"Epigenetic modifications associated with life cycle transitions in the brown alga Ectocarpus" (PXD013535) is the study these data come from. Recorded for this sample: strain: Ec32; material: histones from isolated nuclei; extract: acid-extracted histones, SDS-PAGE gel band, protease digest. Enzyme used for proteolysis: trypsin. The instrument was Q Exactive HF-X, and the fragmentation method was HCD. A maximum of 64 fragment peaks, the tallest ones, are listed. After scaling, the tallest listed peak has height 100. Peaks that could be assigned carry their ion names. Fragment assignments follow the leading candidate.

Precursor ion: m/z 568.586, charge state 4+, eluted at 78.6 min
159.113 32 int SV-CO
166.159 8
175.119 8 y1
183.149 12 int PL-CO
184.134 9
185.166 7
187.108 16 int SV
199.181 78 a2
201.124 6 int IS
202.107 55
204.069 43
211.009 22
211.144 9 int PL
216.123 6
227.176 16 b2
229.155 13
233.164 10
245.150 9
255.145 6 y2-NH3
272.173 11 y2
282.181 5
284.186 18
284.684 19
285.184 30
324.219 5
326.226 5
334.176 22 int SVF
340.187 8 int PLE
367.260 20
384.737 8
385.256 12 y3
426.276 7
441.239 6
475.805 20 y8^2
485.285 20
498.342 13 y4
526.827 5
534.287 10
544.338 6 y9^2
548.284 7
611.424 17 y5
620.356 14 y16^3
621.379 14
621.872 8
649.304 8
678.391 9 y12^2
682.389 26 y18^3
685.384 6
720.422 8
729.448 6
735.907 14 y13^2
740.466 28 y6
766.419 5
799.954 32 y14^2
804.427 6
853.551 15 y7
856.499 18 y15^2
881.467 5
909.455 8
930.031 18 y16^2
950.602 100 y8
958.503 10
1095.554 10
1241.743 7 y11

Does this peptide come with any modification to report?
Nope.

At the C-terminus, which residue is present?
The residue is arginine (R).

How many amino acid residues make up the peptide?
It has 20 residues.

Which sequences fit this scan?
IISVFLKDNPGHPLELILPR (confidence 99%)

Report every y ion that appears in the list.
y1, y2, y3, y4, y5, y6, y7, y8, y9, y11, y12, y13, y14, y15, y16 and y18.

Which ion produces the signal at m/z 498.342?
The ion y4 accounts for m/z 498.342: the last 4 residues (ILPR), charge 1+.

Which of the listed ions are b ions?
b2.

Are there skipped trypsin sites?
The enzyme failed to cut after K7, giving a count of 1.